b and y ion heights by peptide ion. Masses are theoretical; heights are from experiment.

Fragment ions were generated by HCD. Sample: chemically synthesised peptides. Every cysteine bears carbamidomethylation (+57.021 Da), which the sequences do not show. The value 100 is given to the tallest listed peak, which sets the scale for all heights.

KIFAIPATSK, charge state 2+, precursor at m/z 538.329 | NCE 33
147.113; 6 (y1)
234.145; 9 (y2)
242.186; 12 (b2)
335.193; 10 (y3)
335.718; 1 (b6++)
389.255; 3 (b3)
406.230; 2 (y4)
417.740; 2 (y8++)
460.292; 3 (b4)
503.282; 100 (y5)
573.376; 8 (b5)
616.366; 12 (y6)
687.404; 18 (y7)
741.466; 2 (b7)
834.472; 77 (y8)
842.513; 2 (b8)
929.545; 2 (b9)
947.556; 19 (y9)

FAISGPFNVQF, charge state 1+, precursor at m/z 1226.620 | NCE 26
219.113; 1 (b2)
294.145; 4 (y2)
332.197; 1 (b3)
393.213; 1 (y3)
419.229; 2 (b4)
476.250; 3 (b5)
507.256; 4 (y4)
573.303; 3 (b6)
654.325; 1 (y5)
720.372; 15 (b7)
751.377; 43 (y6)
808.399; 46 (y7)
834.414; 27 (b8)
895.431; 37 (y8)
933.483; 100 (b9)
1008.515; 15 (y9)
1061.542; 27 (b10)
1079.552; 2 (y10)

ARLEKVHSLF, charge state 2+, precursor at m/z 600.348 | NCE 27
166.086; 41 (y1)
228.146; 2 (b2)
279.170; 4 (y2)
417.751; 41 (b7++)
461.267; 39 (b8++)
470.272; 6 (b4)
503.261; 11 (y4)
517.809; 100 (b9++)
598.367; 8 (b5)
697.436; 17 (b6)
834.494; 17 (b7)
921.526; 4 (b8)
972.551; 3 (y8)

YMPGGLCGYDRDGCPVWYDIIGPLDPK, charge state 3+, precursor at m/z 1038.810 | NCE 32
147.113; 8 (y1)
244.166; 100 (y2)
295.111; 6 (b2)
359.193; 6 (y3)
569.329; 13 (y5)
626.351; 34 (y6)
739.435; 13 (y7)
852.519; 9 (y8)
967.546; 11 (y9)
1000.999; 2 (y17++)
1130.609; 13 (y10)
1168.554; 2 (y20++)
1248.570; 3 (y21++)
1316.688; 10 (y11)
1333.623; 2 (y23++)
1362.133; 2 (y24++)
1410.660; 5 (y25++)
1512.810; 2 (y13)

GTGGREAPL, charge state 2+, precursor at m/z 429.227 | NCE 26
132.102; 12 (y1)
159.076; 21 (b2)
229.155; 84 (y2)
300.192; 3 (y3)
315.154; 3 (b7++)
350.193; 5 (y7++)
363.680; 26 (b8++)
400.717; 6 (y8++)
558.263; 7 (b6)
629.300; 89 (b7)
642.357; 9 (y6)
699.378; 100 (y7)

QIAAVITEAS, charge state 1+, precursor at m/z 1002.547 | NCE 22
242.150; 9 (b2)
306.130; 1 (y3)
313.187; 7 (b3)
384.224; 29 (b4)
407.177; 4 (y4)
483.293; 100 (b5)
520.261; 10 (y5)
596.377; 76 (b6)
619.330; 9 (y6)
690.367; 5 (y7)
697.424; 32 (b7)
761.404; 6 (y8)
826.467; 52 (b8)
897.504; 63 (b9)

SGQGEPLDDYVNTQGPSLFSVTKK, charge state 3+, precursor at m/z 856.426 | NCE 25
145.061; 4 (b2)
147.113; 1 (y1)
273.119; 9 (b3)
275.208; 1 (y2)
330.141; 6 (b4)
376.255; 3 (y3)
459.183; 16 (b5)
475.324; 1 (y4)
503.800; 2 (y9++)
532.311; 3 (y10++)
556.236; 1 (b6)
562.356; 3 (y5)
596.340; 1 (y11++)
646.864; 2 (y12++)
669.320; 1 (b7)
703.886; 3 (y13++)
709.424; 3 (y6)
753.420; 1 (y14++)
784.347; 1 (b8)
822.508; 1 (y7)
834.951; 3 (y15++)
892.465; 4 (y16++)
899.374; 1 (b9)
909.540; 1 (y8)
949.978; 6 (y17++)
1006.520; 1 (y18++)
1006.593; 4 (y9)
1055.047; 100 (y19++)
1062.438; 1 (b10)
1063.615; 12 (y10)
1119.568; 5 (y20++)
1148.079; 23 (y21++)
1161.506; 1 (b11)
1191.673; 2 (y11)
1212.108; 1 (y22++)
1275.549; 1 (b12)
1292.721; 2 (y12)
1376.596; 1 (b13)
1406.764; 5 (y13)
1504.655; 1 (b14)
1505.832; 2 (y14)
1561.677; 1 (b15)
1668.896; 1 (y15)
1783.922; 1 (y16)

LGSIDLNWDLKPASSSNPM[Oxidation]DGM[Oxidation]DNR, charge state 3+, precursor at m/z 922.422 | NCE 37
171.113; 45 (b2)
175.119; 12 (y1)
258.145; 54 (b3)
289.162; 100 (y2)
371.229; 3 (b4)
404.189; 8 (y3)
435.658; 2 (y7++)
484.184; 29 (y8++)
486.256; 23 (b5)
551.224; 4 (y4)
599.340; 4 (b6)
608.246; 48 (y5)
628.238; 2 (y11++)
713.383; 3 (b7)
723.273; 20 (y6)
819.846; 3 (y15++)
870.308; 7 (y7)
899.462; 2 (b8)
967.361; 30 (y8)
1014.489; 5 (b9)
1081.404; 2 (y9)
1168.436; 2 (y10)
1255.468; 3 (y11)
1342.500; 1 (y12)
1510.590; 13 (y14)

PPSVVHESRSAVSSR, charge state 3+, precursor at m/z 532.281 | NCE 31
175.119; 5 (y1)
195.113; 3 (b2)
282.145; 1 (b3)
349.183; 1 (y3)
381.213; 2 (b4)
425.230; 25 (y8++)
480.282; 2 (b5)
489.752; 4 (y9++)
495.262; 1 (b9++)
558.281; 15 (y10++)
574.296; 1 (b11++)
606.321; 2 (y6)
607.815; 16 (y11++)
657.350; 10 (y12++)
700.866; 38 (y13++)
710.863; 1 (b14++)
746.383; 4 (b7)
749.392; 100 (y14++)
849.454; 1 (y8)

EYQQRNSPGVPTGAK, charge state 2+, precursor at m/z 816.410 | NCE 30
147.113; 7 (y1)
218.150; 5 (y2)
275.171; 10 (y3)
376.219; 3 (y4)
473.272; 100 (y5)
572.340; 2 (y6)
580.278; 2 (b10++)
670.357; 7 (y13++)
726.414; 14 (y8)
751.889; 11 (y14++)
813.446; 2 (y9)
819.374; 2 (b6)
906.406; 12 (b7)
927.489; 2 (y10)
1060.481; 6 (b9)
1159.549; 90 (b10)
1357.650; 3 (b12)
1414.671; 3 (b13)
1485.708; 6 (b14)

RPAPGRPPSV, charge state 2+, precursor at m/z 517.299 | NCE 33
254.161; 6 (b2)
302.171; 9 (y3)
318.190; 12 (b6++)
325.198; 8 (b3)
355.203; 11 (y7++)
399.224; 56 (y4)
439.248; 5 (y9++)
458.759; 11 (b9++)
479.272; 12 (b5)
635.374; 13 (b6)
709.399; 27 (y7)
780.436; 14 (y8)
877.489; 100 (y9)

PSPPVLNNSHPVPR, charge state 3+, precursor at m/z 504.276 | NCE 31
175.119; 7 (y1)
185.092; 30 (b2)
186.124; 2 (y3++)
234.650; 5 (y4++)
272.172; 10 (y2)
303.180; 4 (y5++)
346.696; 2 (y6++)
460.738; 3 (y8++)
468.293; 46 (y4)
517.281; 11 (y9++)
566.815; 11 (y10++)
615.341; 92 (y11++)
620.328; 9 (b12++)
663.867; 100 (y12++)
707.383; 21 (y13++)
806.427; 4 (y7)
920.470; 5 (y8)
1033.554; 5 (y9)

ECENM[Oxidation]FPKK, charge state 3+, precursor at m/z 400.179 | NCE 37
147.113; 46 (y1)
186.634; 2 (y3++)
260.168; 1 (y4++)
275.208; 33 (y2)
290.081; 12 (b2)
372.261; 100 (y3)
390.707; 6 (y6++)
419.123; 1 (b3)
519.329; 28 (y4)
533.166; 1 (b4)
666.364; 9 (y5)
780.407; 5 (y6)
909.450; 1 (y7)

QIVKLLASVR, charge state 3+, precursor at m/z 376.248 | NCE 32
175.119; 31 (y1)
216.632; 1 (y4++)
242.150; 2 (b2)
274.187; 13 (y2)
361.219; 52 (y3)
393.763; 5 (y7++)
432.257; 100 (y4)
545.341; 44 (y5)
658.425; 29 (y6)
786.520; 4 (y7)